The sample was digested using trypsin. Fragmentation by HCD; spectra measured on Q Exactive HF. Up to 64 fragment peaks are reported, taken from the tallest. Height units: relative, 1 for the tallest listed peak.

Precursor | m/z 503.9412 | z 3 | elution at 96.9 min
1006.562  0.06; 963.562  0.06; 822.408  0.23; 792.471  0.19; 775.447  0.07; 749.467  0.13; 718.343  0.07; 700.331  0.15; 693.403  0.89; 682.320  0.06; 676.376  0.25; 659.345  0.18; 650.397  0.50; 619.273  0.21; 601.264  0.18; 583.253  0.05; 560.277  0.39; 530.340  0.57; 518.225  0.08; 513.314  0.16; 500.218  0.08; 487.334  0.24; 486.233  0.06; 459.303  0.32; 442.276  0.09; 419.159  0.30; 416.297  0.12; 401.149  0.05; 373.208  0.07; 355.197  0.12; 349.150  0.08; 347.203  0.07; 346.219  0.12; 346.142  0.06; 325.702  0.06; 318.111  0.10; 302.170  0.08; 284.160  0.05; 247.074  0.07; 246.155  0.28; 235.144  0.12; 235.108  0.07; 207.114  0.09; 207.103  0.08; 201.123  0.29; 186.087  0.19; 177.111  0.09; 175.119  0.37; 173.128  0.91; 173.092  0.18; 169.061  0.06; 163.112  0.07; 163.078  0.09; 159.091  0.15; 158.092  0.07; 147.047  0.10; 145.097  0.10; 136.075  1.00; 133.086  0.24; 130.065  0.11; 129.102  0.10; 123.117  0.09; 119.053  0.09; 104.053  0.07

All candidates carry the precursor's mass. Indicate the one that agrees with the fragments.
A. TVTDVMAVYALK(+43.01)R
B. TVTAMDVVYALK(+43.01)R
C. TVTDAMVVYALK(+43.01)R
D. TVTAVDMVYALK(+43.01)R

Choose B, TVTAMDVVYALK(+43.01)R.

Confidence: 90%
Assigned peaks: 175.119 = y(1), 346.219 = y(2), 459.303 = y(3), 530.340 = y(4), 693.403 = y(5), 347.203 = y(5)^2, 792.471 = y(6), 1006.562 = y(8), 201.123 = b(2), 302.170 = b(3), 373.208 = b(4), 619.273 = b(6), 718.343 = b(7), 158.092 = y(1)-NH3, 442.276 = y(3)-NH3, 513.314 = y(4)-NH3, 676.376 = y(5)-NH3, 775.447 = y(6)-NH3, 284.160 = b(3)-H2O, 355.197 = b(4)-H2O, 486.233 = b(5)-H2O, 601.264 = b(6)-H2O, 700.331 = b(7)-H2O, 659.345 = b(12)-H2O^2, 173.128 = a(2), 145.097 = int(TA-CO), 173.092 = int(TA), 207.114 = int(YA-CO), 235.108 = int(YA), 247.074 = int(MD), 318.111 = int(AMD), 346.142 = int(MDV), 419.159 = int(TAMD), 104.053 = immonium M, 136.075 = immonium Y